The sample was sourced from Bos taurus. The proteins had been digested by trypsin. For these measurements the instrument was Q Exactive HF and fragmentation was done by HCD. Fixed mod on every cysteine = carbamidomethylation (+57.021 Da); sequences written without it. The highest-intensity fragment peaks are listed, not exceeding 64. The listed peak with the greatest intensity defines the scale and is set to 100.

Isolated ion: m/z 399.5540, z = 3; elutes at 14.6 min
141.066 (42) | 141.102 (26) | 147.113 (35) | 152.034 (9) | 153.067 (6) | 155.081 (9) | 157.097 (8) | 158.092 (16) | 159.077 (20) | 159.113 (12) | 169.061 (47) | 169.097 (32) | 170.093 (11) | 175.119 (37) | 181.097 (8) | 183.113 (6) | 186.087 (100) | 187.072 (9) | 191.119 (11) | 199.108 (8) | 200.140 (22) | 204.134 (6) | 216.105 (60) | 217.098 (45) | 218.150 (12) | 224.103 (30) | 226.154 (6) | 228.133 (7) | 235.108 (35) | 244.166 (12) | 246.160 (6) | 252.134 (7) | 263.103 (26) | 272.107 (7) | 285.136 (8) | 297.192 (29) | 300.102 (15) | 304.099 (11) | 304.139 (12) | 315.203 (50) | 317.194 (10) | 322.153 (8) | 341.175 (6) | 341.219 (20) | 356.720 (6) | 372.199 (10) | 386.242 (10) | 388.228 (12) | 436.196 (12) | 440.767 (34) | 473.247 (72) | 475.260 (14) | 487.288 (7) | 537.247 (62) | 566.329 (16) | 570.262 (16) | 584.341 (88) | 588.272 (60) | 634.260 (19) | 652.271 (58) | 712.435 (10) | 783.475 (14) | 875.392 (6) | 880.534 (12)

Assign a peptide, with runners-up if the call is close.
ANMPAKPTAPAK [very high]

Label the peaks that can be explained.
147.113: y(1)
218.150: y(2)
315.203: y(3)
386.242: y(4)
487.288: y(5)
584.341: y(6)
712.435: y(7)
356.720: y(7) 2+
783.475: y(8)
880.534: y(9)
440.767: y(9) 2+
186.087: b(2)
200.140: y(2)-H2O
297.192: y(3)-H2O
566.329: y(6)-H2O
169.061: b(2)-NH3
300.102: b(3)-NH3
158.092: a(2)

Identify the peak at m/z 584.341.
The peak at m/z 584.341 comes from y(6), that is, the last 6 residues (PTAPAK), charge 1+.

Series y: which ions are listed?
y1, y2, y3, y4, y5, y6, y7, y8 and y9.